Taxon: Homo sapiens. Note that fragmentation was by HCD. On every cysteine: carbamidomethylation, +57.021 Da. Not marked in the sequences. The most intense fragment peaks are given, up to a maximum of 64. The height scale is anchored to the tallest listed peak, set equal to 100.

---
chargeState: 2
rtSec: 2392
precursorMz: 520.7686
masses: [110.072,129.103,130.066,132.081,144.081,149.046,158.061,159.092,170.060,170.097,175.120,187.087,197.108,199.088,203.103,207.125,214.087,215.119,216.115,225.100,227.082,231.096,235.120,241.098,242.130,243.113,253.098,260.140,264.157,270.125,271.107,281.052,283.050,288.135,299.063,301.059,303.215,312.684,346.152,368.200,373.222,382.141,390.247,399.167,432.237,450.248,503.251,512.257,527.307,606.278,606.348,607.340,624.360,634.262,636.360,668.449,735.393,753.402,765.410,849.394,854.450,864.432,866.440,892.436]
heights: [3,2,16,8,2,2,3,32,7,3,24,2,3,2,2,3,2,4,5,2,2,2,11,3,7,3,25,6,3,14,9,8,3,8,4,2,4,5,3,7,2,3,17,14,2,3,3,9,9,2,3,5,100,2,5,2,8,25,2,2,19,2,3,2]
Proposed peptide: WTEPHSKR
Posterior probability: 0.99
PTMs: none
Calculated monoisotopic mass: 1039.5199 Da
Backbone bonds with an ion: 7 of 7
Source protein: 60S ribosomal export protein NMD3 (NMD3, Q96D46)
Species: Homo sapiens
Stretches of unproven order: none
Annotated peaks: {"110.072": "H immonium", "159.092": "W immonium", "175.120": "y1", "203.103": "int(TE-CO)", "207.125": "int(PH-CO)", "225.100": "int(HS)", "231.096": "int(TE)", "235.120": "int(PH)", "260.140": "a2", "264.157": "y4 2+", "270.125": "b2-H2O", "288.135": "b2", "303.215": "y2", "312.684": "y5 2+", "368.200": "y6-H2O 2+", "373.222": "y3-NH3", "390.247": "y3", "399.167": "b3-H2O", "450.248": "int(PHSK)", "512.257": "precursor-NH3 2+", "527.307": "y4", "606.348": "y5-H2O", "624.360": "y5", "735.393": "y6-H2O", "753.402": "y6", "849.394": "b7-NH3", "854.450": "y7"}